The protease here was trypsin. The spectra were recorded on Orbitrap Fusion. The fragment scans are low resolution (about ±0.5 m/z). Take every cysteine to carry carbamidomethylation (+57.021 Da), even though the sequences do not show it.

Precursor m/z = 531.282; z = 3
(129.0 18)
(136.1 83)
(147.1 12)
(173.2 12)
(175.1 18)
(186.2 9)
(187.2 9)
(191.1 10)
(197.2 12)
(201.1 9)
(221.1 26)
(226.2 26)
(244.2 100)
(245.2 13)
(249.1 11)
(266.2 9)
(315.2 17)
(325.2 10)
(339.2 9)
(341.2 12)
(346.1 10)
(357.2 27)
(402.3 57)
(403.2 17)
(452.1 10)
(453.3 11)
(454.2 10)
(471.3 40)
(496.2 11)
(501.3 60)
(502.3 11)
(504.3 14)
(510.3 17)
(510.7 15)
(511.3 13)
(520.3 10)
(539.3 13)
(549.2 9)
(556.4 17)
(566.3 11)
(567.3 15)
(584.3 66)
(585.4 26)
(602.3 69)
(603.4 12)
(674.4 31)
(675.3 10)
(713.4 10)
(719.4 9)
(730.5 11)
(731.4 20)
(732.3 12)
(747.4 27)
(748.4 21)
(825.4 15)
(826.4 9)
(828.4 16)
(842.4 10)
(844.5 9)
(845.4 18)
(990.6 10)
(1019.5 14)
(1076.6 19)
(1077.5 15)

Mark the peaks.
* 147.1 = y(1)
* 244.2 = y(2)
* 315.2 = y(3)
* 402.3 = y(4)
* 501.3 = y(5)
* 602.3 = y(6)
* 731.4 = y(7)
* 845.4 = y(8)
* 471.3 = b(4)
* 584.3 = b(5)
* 747.4 = b(6)
* 990.6 = b(8)
* 226.2 = y(2)-H2O
* 828.4 = y(8)-NH3
* 325.2 = b(3)-NH3
* 453.3 = b(4)-H2O
* 566.3 = b(5)-H2O
* 567.3 = b(5)-NH3
* 556.4 = a(5)
* 719.4 = a(6)
* 136.1 = immonium Y
* 403.2 = y(4) 13C
* 502.3 = y(5) 13C
* 603.4 = y(6) 13C

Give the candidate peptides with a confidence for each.
KVNELYNETVSAPK [very high]

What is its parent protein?
Glycosyl transferase, family 2 (Tery_3238, Q10ZH1), residues 386 to 399.

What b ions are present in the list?
b4, b5, b6 and b8.

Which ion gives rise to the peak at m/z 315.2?
The ion y(3) accounts for m/z 315.2: the last 3 residues (APK), charge 1+.

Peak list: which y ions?
y1, y2, y3, y4, y5, y6, y7 and y8.